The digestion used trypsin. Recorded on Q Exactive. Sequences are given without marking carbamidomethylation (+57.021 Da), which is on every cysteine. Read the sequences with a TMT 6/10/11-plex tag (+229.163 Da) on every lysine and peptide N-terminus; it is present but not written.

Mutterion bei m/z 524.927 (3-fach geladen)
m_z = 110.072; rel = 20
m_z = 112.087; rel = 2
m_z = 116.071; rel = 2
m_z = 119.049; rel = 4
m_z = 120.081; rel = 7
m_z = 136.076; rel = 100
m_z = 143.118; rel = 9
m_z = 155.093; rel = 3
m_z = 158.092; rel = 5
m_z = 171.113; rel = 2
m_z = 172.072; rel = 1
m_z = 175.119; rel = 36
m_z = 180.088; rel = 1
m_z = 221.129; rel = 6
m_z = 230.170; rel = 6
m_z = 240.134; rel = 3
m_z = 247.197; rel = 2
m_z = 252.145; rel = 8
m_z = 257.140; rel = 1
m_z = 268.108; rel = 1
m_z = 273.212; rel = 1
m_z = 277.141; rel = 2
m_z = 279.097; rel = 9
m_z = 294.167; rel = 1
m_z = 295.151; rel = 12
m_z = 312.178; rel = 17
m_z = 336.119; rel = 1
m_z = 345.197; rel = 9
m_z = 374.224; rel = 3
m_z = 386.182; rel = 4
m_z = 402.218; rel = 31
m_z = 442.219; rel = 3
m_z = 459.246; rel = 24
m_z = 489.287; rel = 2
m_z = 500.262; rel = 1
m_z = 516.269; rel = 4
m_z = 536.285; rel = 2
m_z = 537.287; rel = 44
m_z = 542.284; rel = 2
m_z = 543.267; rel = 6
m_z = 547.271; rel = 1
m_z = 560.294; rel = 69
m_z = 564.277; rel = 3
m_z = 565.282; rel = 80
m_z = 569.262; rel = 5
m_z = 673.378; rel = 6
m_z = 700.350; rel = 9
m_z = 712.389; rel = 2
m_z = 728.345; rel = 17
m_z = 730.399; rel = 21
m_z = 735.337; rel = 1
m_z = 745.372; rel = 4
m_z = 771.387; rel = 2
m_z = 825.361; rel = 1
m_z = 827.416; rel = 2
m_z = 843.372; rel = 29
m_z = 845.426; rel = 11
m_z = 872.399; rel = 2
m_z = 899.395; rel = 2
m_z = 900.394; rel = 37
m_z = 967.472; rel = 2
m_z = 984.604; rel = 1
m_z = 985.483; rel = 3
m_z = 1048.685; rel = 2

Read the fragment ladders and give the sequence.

Charge 3+ and m/z 524.927 put the neutral mass of the precursor at 1571.759 Da.

y ions in order from the C-terminus, measured from water plus a proton (19.018):
y1 175.119: +156.101 = R
y2 312.178: +137.059 = H
y3 459.246: +147.068 = F
y4 560.294: +101.048 = T
y5 673.378: +113.084 = L/I
y6 730.399: +57.021 = G
y7 845.426: +115.027 = D
From the final y ion to the full peptide (MH+): 727.34 = a gap (residues unknown)

We read the b series from the N-terminus, starting from a proton (1.007):
b1 345.197: +344.190 = tentatively D, after taking off the terminal +229.16
b2 402.218: +57.021 = G
b3 565.282: +163.064 = Y
b4 728.345: +163.063 = Y
b5 843.372: +115.027 = D
b6 900.394: +57.022 = G

These singly charged ions give only part of the sequence: [gap 344.190]GYYDGLTFHR. Each L may be isoleucine.

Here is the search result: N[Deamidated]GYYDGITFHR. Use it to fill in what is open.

344.190 = [TMT6plex]-N[Deamidated] (calculated 344.190)
Whole peptide: calculated 1571.757 Da, measured 1571.759.

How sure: near certain
Fragment matches:
y1	175.12
y2	312.18
y3	459.25
y4	560.29
y5	673.38
y6	730.40
y7	845.43
b1	345.20
b2	402.22
b3	565.28
b4	728.35
b5	843.37
b6	900.39
y1-NH3	158.09
y2-H2O	294.17
y2-NH3	295.15
y3-NH3	442.22
y4-H2O	542.28
y4-NH3	543.27
y6-H2O	712.39
y7-H2O	827.42
b3-H2O	547.27
b5-H2O	825.36
a2	374.22
a3	537.29
a4	700.35
a6	872.40
int GI-CO	143.12
int GI	171.11
int YD	279.10
int YDG	336.12
int TFH	386.18
Imm-H	110.07
Imm-R-NH3	112.09
Imm-F	120.08
Imm-Y	136.08
tag ion	230.17